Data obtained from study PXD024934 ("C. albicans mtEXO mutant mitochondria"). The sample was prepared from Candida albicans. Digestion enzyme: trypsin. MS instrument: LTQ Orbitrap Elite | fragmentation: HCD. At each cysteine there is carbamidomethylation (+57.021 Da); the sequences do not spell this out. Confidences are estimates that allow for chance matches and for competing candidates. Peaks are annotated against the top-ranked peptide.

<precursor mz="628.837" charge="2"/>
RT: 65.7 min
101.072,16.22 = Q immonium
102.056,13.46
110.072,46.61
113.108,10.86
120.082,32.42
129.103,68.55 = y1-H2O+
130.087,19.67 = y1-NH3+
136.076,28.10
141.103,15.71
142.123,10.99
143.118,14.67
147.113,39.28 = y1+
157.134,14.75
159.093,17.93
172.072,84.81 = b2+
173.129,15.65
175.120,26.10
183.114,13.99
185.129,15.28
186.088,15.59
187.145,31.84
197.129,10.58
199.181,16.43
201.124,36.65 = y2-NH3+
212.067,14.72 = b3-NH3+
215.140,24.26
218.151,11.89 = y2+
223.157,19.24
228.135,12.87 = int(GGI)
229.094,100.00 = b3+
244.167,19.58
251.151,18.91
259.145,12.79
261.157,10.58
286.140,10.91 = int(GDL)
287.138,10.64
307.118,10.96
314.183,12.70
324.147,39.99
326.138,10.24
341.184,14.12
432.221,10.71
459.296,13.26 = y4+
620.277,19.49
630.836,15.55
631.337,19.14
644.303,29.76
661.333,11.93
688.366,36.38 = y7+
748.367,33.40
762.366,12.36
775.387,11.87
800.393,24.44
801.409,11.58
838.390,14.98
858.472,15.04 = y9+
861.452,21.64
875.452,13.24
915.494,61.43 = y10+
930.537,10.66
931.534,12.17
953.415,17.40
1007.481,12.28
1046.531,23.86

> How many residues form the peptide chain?
Its length is 14 residues.

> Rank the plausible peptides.
#1 NGGIGGLGGDLQAK [near certain]

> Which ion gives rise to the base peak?
The signal at m/z 229.094 corresponds to b3+, namely the first 3 residues (NGG), charge 1+.

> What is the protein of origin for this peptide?
Mitochondrial 54S ribosomal protein YmL36 (MRPL36, Q59YH5), residues 106 to 119.

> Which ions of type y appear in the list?
y1, y2, y4, y7, y9 and y10.